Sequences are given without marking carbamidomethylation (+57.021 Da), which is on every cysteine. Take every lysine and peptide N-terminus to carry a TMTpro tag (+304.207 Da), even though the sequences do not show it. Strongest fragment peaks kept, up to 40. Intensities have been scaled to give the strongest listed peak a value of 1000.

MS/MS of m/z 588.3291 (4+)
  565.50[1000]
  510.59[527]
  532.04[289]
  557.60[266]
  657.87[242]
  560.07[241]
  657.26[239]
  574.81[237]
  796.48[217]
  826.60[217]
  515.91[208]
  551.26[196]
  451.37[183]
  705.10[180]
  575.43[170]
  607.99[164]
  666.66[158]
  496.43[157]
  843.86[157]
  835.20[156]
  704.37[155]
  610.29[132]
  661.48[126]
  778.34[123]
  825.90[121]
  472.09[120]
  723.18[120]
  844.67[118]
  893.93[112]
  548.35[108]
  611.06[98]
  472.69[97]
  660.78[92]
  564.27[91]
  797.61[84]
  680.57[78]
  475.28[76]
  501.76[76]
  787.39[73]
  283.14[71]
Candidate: FTAGDFSTTVIQNVNK (99%)
Mods: only the fixed ones; Formula: C93[13C]14H170N22[15N]4O32; Mass error: +2.0 ppm; Explained intensity: 47%; Bonds covered: 10 of 15; Species: Mus musculus; Observed mass: 2349.287 Da; Order not shown by the fragments: F1-D5, S7-T8
Matched peaks:
y2^2	283.14
y1	451.37
y6^2	510.59
y2-NH3	548.35
y7^2	560.07
y2	565.50
b9-H2O^2	607.99
y8^2	610.29
b10^2	666.66
y10^2	704.37
b11^2	723.18
b12^2	787.39
b5	796.48
b5 M+1	797.61
b13^2	843.86

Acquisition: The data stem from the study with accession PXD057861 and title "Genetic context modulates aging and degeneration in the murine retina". The sample was prepared from Mus musculus. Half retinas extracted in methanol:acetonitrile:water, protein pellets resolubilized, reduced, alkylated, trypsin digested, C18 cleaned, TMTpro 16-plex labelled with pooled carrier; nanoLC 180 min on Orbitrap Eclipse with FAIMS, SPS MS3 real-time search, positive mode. Sample conditions: material: retina; mixed conditions: nine mouse strains at 4, 12 and 18 months, both sexes, plus pooled carrier channel. Proteins were cut into peptides with trypsin. MS instrument: Orbitrap Eclipse | fragmentation: CID. Fragments were measured at unit resolution, so match them within 0.5 m/z.